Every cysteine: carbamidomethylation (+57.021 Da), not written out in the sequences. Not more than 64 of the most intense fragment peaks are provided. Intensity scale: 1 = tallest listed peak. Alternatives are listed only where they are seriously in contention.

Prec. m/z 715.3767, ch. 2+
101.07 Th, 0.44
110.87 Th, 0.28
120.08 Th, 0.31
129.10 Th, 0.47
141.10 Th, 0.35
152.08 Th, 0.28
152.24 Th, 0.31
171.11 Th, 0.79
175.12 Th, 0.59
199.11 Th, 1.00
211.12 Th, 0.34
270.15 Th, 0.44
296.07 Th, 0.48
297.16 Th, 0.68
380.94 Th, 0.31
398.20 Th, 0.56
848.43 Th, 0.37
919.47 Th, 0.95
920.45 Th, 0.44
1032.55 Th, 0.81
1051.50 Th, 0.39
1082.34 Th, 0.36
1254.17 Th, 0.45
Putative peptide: TPAQIAETQAMIR, 0.99
PTMs: none; Elemental formula: C60H104N18O20S; Monoisotopic mass: 1428.7395 Da; Precursor error: -0.5 ppm; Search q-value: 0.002; Precursor neutral mass: 1428.739 Da; Stretches of unproven order: T1-P2, E7-I12
Assignments:
mz,ion
175.12,y1
848.43,y7
919.47,y8
1032.55,y9
199.11,b2
270.15,b3
398.20,b4
171.11,a2
297.16,int PAQ
101.07,Q immonium

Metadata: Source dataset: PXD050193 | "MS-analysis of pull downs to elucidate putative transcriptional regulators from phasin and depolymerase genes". The material is from Cupriavidus necator H16. Conditions of this sample: strain: Re2058/pCB113 (derived from H16); material: promoter pull-down eluate from crude protein extract; medium: mineral salts medium with canola oil and urea; treatment: promoter DNA pull-down. The peptides come from proteins digested with trypsin. The data come from Q Exactive HF. Processing: isotope clusters collapsed and converted to charge 1; other peaks left as measured.